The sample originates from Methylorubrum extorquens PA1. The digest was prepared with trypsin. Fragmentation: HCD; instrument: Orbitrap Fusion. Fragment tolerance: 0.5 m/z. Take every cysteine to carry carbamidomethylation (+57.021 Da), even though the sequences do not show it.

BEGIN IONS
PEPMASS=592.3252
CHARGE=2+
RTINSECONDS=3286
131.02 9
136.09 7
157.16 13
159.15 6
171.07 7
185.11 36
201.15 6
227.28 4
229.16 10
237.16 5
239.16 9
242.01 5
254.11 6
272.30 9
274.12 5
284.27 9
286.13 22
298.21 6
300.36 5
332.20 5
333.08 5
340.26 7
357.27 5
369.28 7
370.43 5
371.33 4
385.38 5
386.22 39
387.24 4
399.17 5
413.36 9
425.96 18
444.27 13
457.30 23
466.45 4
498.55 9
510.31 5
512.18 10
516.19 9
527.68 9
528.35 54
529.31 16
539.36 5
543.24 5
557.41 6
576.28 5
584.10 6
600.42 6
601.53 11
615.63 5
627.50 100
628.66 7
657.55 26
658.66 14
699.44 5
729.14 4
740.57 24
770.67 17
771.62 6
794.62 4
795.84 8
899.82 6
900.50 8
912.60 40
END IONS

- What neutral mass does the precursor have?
  1182.636 Da; that is (m/z − 1.00728) times 2.

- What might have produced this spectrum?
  {"SALGDIVAAPGGR": 0.99}

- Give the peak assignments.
  386.22 y4, 457.30 y5, 528.35 y6, 627.50 y7, 740.57 y8, 912.60 y10, 159.15 b2, 272.30 b3, 444.27 b5, 557.41 b6, 157.16 y1-H2O, 369.28 y4-NH3, 510.31 y6-H2O, 539.36 b6-H2O, 131.02 a2, 699.44 a8, 387.24 y4 isotope, 529.31 y6 isotope, 628.66 y7 isotope

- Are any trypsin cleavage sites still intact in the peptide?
  Zero.

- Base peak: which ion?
  m/z 627.50: y7, the last 7 residues (VAAPGGR), charge 1+.